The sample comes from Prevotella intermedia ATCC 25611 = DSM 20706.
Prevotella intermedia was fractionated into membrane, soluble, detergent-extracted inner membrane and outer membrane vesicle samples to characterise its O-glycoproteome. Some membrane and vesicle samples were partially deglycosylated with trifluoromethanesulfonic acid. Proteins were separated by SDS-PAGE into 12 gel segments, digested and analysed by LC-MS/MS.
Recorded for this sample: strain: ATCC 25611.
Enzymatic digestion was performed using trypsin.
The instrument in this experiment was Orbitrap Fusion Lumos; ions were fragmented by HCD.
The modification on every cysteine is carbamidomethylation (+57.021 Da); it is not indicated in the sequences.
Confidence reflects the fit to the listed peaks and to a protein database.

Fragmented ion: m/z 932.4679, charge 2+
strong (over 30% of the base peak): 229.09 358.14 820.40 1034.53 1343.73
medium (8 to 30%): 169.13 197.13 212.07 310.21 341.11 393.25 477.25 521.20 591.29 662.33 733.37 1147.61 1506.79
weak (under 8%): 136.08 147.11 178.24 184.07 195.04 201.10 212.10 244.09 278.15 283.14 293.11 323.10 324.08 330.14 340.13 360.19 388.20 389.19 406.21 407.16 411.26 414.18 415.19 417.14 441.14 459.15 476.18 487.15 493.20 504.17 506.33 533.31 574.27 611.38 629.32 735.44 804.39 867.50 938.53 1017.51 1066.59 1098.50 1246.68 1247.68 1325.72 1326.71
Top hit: NNEYPVITISAANAQMK
Probability correct: 99%
Alternatives: none
Chemical formula: C80H130N22O27S
Theoretical neutral mass: 1862.9196 Da
Precursor mass error: +0.9 ppm
Matched intensity: 84%
Bond coverage: 14 of 16
What each peak is: {"358.14": "b(3)", "229.09": "b(2)", "1343.73": "y(13)", "1034.53": "y(10)", "820.40": "y(8)", "1147.61": "y(11)", "341.11": "b(3)-17", "212.07": "b(2)-17", "197.13": "int(PV)", "662.33": "y(6)", "591.29": "y(5)", "733.37": "y(7)", "477.25": "y(4)", "310.21": "int(PVI)", "521.20": "b(4)", "169.13": "int(PV-28)", "1506.79": "y(14)", "504.17": "b(4)-17", "1326.71": "y(13)-17", "411.26": "int(PVIT)", "136.08": "immonium Y", "244.09": "int(NE)", "407.16": "int(NEY)", "340.13": "b(3)-18", "1325.72": "y(13)-18", "278.15": "y(2)", "406.21": "y(3)", "389.19": "y(3)-17", "388.20": "y(3)-18", "1247.68": "y(12)+i", "1017.51": "y(10)-17", "330.14": "a(3)", "360.19": "int(YPV)", "574.27": "y(5)-17", "1246.68": "y(12)", "293.11": "int(EY)", "201.10": "a(2)", "493.20": "a(4)", "147.11": "y(1)", "611.38": "int(PVITIS)"}